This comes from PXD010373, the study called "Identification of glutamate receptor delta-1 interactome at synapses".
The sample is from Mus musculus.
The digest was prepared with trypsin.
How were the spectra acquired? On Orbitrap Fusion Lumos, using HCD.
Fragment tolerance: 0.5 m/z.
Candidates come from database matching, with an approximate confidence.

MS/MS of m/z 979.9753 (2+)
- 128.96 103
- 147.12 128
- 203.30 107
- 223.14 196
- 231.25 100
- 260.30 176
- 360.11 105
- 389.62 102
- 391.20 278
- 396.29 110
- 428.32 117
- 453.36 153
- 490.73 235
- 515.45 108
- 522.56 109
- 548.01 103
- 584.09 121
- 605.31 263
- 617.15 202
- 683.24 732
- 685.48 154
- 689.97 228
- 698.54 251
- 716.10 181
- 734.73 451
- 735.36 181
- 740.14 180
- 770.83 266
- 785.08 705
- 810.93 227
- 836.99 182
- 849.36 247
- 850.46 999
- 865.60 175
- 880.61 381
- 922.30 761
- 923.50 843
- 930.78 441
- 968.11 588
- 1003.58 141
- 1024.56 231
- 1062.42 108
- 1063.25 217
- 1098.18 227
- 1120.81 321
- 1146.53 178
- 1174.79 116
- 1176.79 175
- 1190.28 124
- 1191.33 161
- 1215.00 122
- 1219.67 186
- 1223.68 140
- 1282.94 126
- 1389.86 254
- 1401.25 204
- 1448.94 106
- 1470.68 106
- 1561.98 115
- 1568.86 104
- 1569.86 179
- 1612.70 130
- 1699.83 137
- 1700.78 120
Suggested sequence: SSGSLGHRPSQEMDVMLK, highly likely
Intensity explained: 24% | Bonds covered: 6 of 17 | Protein match: Centrosomal protein of 170 kDa (Cep170, Q6A065) | Protein positions: 460-477 | Measured neutral mass: 1957.936 Da | Order not fixed by the main ion series: S1-G6, H7-Q11, D14-V15, L17-K18
Fragment assignments:
mz,ion
128.96,y1-H2O
147.12,y1 or a2
260.30,y2
391.20,y3
548.01,b11²⁺
605.31,y5
785.08,b15²⁺
850.46,b16²⁺
865.60,y7
1062.42,y9-H2O
1223.68,b12
1470.68,y12
1568.86,b15
1699.83,b16
1700.78,b16 isotope